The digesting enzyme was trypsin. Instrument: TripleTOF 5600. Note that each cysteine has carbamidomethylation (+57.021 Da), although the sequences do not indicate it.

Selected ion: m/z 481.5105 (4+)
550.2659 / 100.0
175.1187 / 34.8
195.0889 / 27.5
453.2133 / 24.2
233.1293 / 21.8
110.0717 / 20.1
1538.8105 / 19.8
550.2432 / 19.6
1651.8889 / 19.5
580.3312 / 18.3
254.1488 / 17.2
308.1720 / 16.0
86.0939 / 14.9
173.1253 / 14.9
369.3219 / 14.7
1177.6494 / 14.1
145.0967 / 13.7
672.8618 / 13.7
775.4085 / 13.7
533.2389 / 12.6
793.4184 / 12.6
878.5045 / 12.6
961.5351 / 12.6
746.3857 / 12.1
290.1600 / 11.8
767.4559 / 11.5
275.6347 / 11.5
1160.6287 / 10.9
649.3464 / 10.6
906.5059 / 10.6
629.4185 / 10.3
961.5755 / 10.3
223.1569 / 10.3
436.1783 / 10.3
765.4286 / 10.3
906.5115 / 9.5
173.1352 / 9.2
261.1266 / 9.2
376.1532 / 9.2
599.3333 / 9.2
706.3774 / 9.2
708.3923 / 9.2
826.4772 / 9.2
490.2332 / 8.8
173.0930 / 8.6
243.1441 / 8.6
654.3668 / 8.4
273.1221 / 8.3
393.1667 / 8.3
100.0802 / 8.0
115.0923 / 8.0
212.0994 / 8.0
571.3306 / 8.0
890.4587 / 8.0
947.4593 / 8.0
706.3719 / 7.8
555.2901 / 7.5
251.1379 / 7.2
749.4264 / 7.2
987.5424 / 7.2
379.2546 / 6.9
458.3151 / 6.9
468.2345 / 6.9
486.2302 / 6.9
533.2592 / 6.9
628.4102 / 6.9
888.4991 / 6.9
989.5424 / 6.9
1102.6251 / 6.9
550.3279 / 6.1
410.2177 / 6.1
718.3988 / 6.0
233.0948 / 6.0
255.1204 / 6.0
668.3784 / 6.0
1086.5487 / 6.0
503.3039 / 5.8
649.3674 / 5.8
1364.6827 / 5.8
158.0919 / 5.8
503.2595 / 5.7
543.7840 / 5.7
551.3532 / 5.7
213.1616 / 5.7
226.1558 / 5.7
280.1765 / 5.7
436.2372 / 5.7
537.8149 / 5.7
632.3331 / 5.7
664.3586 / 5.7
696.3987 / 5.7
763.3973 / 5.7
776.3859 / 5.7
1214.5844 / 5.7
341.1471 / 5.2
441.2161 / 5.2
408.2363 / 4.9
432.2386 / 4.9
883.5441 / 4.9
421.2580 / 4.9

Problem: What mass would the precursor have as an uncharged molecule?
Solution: 1922.013 Da; that is (m/z − 1.00728) times 4.

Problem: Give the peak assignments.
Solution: y1 +R (175.1187), y3 +YD (453.2133), y4 +P (550.2659), y4++ (275.6347), y5 +V (649.3464), y6 +P (746.3857), y8 +GS (890.4587), y9 +G (947.4593), y12++ +IQR (672.8618), y14 +GH (1538.8105), y15 +L (1651.8889), b2 +AT (173.0930), b12 (1177.6494), y1-NH3 (158.0919), y2-NH3 (273.1221), y3-NH3 (436.1783), y4-NH3 (533.2389), y10-NH3 (1086.5487), y11-NH3 (1214.5844), b3-H2O (254.1488), b12-NH3 (1160.6287), b12-H2O++ (580.3312), a2 (145.0967), internal LGH (308.1720), internal PYD (376.1532), internal LGHI (421.2580), imm L/I (86.0939), imm H (110.0717)

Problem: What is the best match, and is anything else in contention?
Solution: {"ATVLGHIQRGGSPVPYDR": "99%"}

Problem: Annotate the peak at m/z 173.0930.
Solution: The ion at m/z 173.0930 is b2, corresponding to the first 2 residues (AT), charge 1+.